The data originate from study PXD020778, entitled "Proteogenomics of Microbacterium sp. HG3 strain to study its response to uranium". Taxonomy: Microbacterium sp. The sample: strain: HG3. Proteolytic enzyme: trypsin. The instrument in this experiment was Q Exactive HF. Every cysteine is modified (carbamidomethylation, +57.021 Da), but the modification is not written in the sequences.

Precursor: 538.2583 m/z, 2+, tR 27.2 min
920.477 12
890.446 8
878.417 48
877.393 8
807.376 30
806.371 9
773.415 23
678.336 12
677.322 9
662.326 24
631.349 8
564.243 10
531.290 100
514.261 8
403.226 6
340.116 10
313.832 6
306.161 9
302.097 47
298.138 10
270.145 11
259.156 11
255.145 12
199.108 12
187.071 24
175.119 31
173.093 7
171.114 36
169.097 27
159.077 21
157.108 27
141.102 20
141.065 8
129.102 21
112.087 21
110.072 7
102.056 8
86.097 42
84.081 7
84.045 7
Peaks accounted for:
84.045	E-18 immonium
86.097	L/I immonium
102.056	E immonium
112.087	R-17 immonium
157.108	y1-18
171.114	a2
175.119	y1
199.108	b2
270.145	b3
298.138	internal-PAE
306.161	y2
564.243	y4
677.322	y5
806.371	y6
Hits:
#1 TPAEIEEMR: 0.99
Modified residues: none | Formula: C44H74N12O17S | Calculated monoisotopic mass: 1074.5016 Da | Matched intensity: 32% | Bond coverage: 6 of 8 | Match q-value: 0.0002